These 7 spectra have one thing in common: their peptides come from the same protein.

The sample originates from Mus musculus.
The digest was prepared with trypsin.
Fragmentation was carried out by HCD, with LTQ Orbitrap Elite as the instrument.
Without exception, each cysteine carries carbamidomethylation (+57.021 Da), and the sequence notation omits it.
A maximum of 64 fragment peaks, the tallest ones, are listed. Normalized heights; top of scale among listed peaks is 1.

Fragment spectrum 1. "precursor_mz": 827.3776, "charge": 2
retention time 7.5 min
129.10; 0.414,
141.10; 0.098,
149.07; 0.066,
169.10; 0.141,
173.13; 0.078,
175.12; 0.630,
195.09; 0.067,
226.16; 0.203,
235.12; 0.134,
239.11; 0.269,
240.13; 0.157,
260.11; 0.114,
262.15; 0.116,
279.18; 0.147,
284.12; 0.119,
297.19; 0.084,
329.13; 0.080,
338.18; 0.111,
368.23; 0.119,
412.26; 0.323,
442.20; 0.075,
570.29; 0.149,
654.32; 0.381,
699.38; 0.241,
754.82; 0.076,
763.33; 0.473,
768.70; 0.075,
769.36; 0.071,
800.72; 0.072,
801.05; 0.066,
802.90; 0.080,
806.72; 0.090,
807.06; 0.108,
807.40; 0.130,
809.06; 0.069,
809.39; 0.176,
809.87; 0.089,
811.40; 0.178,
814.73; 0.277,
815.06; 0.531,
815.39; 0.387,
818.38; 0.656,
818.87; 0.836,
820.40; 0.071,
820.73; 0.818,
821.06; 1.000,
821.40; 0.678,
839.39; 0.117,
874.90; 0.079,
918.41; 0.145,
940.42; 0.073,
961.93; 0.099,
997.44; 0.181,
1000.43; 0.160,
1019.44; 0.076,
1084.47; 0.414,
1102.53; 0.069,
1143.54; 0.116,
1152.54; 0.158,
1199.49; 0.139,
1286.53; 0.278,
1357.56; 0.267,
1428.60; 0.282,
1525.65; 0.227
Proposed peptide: KPAASDSGNGDTYQSR (prob. 99%)
Matched peaks:
175.12 y1
262.15 y2
654.32 y5
769.36 y6
940.42 y8
997.44 y9
1084.47 y10
1199.49 y11
1286.53 y12
1357.56 y13
1428.60 y14
1525.65 y15
763.33 y15++
226.16 b2
297.19 b3
368.23 b4
570.29 b6
1000.43 b11
754.82 y15-NH3++
279.18 b3-H2O
818.38 parent-H2O++
818.87 parent-NH3++
141.10 int. PA-CO
169.10 int. PA
240.13 int. PAA
442.20 int. PAASD

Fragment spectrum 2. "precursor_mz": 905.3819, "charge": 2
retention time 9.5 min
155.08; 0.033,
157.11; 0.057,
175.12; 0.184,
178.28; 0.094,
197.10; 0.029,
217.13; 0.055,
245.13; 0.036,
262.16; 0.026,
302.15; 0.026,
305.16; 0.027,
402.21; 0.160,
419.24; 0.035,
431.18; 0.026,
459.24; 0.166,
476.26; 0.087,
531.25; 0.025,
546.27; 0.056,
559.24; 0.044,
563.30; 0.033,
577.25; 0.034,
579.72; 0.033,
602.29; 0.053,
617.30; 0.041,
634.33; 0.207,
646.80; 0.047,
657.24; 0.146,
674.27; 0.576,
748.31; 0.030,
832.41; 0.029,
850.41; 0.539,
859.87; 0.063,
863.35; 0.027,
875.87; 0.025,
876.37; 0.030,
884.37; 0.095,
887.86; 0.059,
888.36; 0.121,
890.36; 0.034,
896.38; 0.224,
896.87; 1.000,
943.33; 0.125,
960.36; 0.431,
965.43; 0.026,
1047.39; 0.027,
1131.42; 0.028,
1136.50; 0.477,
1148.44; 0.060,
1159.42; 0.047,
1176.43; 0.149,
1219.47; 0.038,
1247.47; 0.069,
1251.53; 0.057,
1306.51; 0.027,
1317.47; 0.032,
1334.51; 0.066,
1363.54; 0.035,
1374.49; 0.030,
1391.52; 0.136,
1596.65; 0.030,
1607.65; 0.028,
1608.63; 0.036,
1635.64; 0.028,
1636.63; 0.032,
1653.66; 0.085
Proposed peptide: RGGCQDGNDSEASGPFR (prob. 99%)
Matched peaks:
175.12 y1
419.24 y3
476.26 y4
563.30 y5
634.33 y6
850.41 y8
965.43 y9
1136.50 y11
1251.53 y12
1653.66 y16
431.18 b4
559.24 b5
674.27 b6
960.36 b9
1047.39 b10
1176.43 b11
1247.47 b12
1334.51 b13
1391.52 b14
1635.64 b16
157.11 y1-H2O
305.16 y2-NH3
402.21 y3-NH3
459.24 y4-NH3
546.27 y5-NH3
617.30 y6-NH3
1636.63 y16-NH3
197.10 b2-NH3
657.24 b6-NH3
943.33 b9-NH3
1159.42 b11-NH3
579.72 b11-H2O++
1317.47 b13-NH3
1374.49 b14-NH3
531.25 a5
1148.44 a11
1306.51 a13
1363.54 a14
1607.65 a16
896.38 parent-H2O++
896.87 parent-NH3++
155.08 int. GP
217.13 int. PF-CO
245.13 int. PF
302.15 int. GPF

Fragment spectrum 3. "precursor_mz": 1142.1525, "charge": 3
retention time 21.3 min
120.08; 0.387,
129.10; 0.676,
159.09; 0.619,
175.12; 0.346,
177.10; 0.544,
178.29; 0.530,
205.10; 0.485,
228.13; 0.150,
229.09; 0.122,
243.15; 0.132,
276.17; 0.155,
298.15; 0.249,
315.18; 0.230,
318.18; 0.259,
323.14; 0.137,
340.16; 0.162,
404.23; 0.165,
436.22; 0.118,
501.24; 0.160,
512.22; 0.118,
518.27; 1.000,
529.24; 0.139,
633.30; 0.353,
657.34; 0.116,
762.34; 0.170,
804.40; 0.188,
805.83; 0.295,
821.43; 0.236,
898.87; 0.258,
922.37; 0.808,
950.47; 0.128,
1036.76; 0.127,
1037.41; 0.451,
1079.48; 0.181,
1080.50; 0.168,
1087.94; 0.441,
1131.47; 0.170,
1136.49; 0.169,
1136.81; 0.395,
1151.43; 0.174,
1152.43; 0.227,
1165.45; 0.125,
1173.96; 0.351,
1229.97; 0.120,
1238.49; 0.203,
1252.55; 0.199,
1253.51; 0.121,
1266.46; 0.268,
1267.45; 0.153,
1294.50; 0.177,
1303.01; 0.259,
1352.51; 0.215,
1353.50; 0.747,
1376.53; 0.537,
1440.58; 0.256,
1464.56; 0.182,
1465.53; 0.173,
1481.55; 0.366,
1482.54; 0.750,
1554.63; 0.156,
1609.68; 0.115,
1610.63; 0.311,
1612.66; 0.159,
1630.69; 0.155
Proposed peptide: GFLNNKFEEGDSSGFWKESNNDCEDNQTR (prob. 99%)
Matched peaks:
175.12 y1
276.17 y2
404.23 y3
518.27 y4
633.30 y5
762.34 y6
922.37 y7
1037.41 y8
1151.43 y9
1352.51 y11
1481.55 y12
205.10 b2
318.18 b3
821.43 b7
950.47 b8
501.24 y4-NH3
529.24 b5-NH3
657.34 b6-NH3
804.40 b7-NH3
177.10 a2
1136.49 parent-NH3+++
228.13 int. LN
229.09 int. NN
243.15 int. NK
315.18 int. WK
120.08 immonium F
159.09 immonium W
1152.43 y9 iso1

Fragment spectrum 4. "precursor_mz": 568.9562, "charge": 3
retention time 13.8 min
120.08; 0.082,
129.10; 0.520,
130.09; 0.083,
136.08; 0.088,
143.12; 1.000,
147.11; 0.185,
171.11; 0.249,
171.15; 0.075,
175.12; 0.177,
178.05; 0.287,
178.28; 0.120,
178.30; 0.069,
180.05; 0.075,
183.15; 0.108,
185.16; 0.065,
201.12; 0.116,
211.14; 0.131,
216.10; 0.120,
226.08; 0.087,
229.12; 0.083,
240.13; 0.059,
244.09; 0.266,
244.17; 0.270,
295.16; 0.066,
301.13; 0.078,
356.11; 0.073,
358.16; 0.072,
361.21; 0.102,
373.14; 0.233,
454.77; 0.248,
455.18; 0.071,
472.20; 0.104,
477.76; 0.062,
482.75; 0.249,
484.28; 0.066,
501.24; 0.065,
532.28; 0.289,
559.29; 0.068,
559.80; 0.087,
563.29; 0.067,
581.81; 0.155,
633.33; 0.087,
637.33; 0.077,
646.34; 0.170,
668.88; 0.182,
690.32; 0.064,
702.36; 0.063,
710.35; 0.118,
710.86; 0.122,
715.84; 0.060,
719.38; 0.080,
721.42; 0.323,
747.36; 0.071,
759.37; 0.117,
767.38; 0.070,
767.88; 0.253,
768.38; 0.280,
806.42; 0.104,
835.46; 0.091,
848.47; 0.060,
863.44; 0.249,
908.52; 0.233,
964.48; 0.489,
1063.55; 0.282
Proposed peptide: GLNEEVVTGSGKNSWK (prob. 99%)
Matched peaks:
147.11 y1
719.38 y6
806.42 y7
863.44 y8
964.48 y9
482.75 y9++
1063.55 y10
532.28 y10++
581.81 y11++
646.34 y12++
710.86 y13++
767.88 y14++
171.11 b2
129.10 y1-H2O
130.09 y1-NH3
702.36 y6-NH3
637.33 y12-H2O++
759.37 y14-NH3++
143.12 a2
201.12 int. VT
216.10 int. NE-CO
226.08 int. NE-H2O
229.12 int. EV
244.09 int. NE
358.16 int. EEV
373.14 int. NEE
472.20 int. NEEV
768.38 y14++ iso1

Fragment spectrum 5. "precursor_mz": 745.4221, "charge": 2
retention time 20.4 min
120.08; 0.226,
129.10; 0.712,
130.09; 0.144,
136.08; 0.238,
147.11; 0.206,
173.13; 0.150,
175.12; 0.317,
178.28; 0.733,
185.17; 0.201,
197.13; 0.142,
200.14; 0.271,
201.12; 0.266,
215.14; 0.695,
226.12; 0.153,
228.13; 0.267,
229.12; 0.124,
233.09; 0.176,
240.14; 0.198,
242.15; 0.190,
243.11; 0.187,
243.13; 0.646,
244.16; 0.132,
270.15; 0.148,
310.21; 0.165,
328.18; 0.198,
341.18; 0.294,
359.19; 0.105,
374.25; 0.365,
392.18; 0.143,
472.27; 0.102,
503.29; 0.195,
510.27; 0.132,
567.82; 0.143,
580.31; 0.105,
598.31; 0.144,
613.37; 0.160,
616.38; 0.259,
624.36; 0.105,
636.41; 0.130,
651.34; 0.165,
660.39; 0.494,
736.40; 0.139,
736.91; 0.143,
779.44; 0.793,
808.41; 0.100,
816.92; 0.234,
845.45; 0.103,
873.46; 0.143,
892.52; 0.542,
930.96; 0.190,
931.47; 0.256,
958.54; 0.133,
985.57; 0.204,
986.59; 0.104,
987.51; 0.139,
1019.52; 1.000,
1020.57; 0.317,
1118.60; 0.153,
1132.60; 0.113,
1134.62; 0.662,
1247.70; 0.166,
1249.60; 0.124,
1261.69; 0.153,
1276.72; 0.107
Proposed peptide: ELINQIYLEARK (prob. 99%)
Matched peaks:
147.11 y1
374.25 y3
503.29 y4
616.38 y5
779.44 y6
892.52 y7
1020.57 y8
1134.62 y9
567.82 y9++
1247.70 y10
624.36 y10++
243.13 b2
598.31 b5
129.10 y1-H2O
130.09 y1-NH3
580.31 b5-H2O
215.14 a2
736.40 parent-H2O++
736.91 parent-NH3++
136.08 immonium Y

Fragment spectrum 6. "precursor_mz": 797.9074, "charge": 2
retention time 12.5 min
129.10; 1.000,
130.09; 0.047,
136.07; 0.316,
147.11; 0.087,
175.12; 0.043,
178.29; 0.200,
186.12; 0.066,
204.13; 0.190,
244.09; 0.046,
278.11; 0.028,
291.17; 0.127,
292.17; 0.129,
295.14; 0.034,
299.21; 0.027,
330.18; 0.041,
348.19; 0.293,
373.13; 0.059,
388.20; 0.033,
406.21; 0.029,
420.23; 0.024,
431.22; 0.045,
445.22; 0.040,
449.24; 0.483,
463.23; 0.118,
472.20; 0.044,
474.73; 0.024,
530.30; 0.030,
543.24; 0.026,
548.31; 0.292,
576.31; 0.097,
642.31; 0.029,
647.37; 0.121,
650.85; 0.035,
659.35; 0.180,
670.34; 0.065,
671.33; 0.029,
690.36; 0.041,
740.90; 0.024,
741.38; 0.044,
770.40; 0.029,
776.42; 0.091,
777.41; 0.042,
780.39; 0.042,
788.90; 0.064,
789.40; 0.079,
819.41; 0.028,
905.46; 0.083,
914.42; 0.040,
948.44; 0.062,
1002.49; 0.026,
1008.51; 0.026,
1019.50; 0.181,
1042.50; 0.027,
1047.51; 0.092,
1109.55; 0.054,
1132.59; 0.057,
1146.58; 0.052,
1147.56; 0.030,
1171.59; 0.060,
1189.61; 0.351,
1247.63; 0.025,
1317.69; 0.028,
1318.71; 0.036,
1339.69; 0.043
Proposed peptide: GGYKGLNEEVVTGSGK (prob. 99%)
Matched peaks:
147.11 y1
204.13 y2
291.17 y3
348.19 y4
449.24 y5
548.31 y6
647.37 y7
776.42 y8
905.46 y9
1019.50 y10
1132.59 y11
1189.61 y12
1317.69 y13
659.35 y13++
740.90 y14++
278.11 b3
406.21 b4
463.23 b5
576.31 b6
690.36 b7
819.41 b8
948.44 b9
474.73 b9++
1047.51 b10
1146.58 b11
1247.63 b12
129.10 y1-H2O
130.09 y1-NH3
186.12 y2-H2O
330.18 y4-H2O
431.22 y5-H2O
530.30 y6-H2O
1002.49 y10-NH3
1171.59 y12-H2O
650.85 y13-NH3++
388.20 b4-H2O
445.22 b5-H2O
788.90 parent-H2O++
789.40 parent-NH3++
244.09 int. NE
292.17 int. YK
299.21 int. KGL
373.13 int. NEE
472.20 int. NEEV
136.07 immonium Y

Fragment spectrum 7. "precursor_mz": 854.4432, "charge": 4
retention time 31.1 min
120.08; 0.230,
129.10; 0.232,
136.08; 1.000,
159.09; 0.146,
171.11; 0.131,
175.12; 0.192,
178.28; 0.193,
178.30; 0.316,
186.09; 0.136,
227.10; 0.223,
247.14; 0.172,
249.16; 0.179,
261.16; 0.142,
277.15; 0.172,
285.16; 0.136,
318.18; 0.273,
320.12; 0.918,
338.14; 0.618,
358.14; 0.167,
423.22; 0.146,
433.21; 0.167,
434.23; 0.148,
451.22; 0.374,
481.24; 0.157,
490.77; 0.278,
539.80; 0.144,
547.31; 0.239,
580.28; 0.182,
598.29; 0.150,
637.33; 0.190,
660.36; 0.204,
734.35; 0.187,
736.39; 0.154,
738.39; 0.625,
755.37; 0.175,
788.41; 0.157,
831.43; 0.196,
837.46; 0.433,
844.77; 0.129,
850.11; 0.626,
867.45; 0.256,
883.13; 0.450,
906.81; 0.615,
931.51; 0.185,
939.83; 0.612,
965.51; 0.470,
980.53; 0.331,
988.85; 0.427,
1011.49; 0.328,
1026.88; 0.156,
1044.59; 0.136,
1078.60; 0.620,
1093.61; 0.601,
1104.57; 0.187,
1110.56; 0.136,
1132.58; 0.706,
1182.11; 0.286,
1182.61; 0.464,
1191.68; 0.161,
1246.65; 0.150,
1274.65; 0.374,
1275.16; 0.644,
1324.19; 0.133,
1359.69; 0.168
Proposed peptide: SSYLFVAVGQVGGACRDVQQTILQVGQYSKR (prob. 99%)
Matched peaks:
175.12 y1
277.15 y4++
738.39 y6
837.46 y7
965.51 y8
1078.60 y9
539.80 y9++
1191.68 y10
736.39 y19+++
1132.58 y20++
1182.11 y21++
788.41 y21+++
1274.65 y23++
850.11 y23+++
1324.19 y24++
883.13 y24+++
1359.69 y25++
906.81 y25+++
939.83 y26+++
988.85 y27+++
338.14 b3
451.22 b4
598.29 b5
867.45 b8
320.12 b3-H2O
433.21 b4-H2O
580.28 b5-H2O
423.22 a4
171.11 int. VA
186.09 int. GQ
247.14 int. FV
261.16 int. LF
285.16 int. VGQ
318.18 int. FVA
120.08 immonium F
136.08 immonium Y
1182.61 y21++ iso1
1275.16 y23++ iso1

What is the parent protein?
ATP-dependent RNA helicase DDX4 (Ddx4, Q61496).

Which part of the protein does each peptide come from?
GFLNNKFEEGDSSGFWKESNNDCEDNQTR (70-98), RGGCQDGNDSEASGPFR (105-121), KPAASDSGNGDTYQSR (161-176), GGYKGLNEEVVTGSGK (182-197), GLNEEVVTGSGKNSWK (186-201), ELINQIYLEARK (349-360), SSYLFVAVGQVGGACRDVQQTILQVGQYSKR (471-501).

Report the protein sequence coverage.
Coverage 18% (125/702 residues).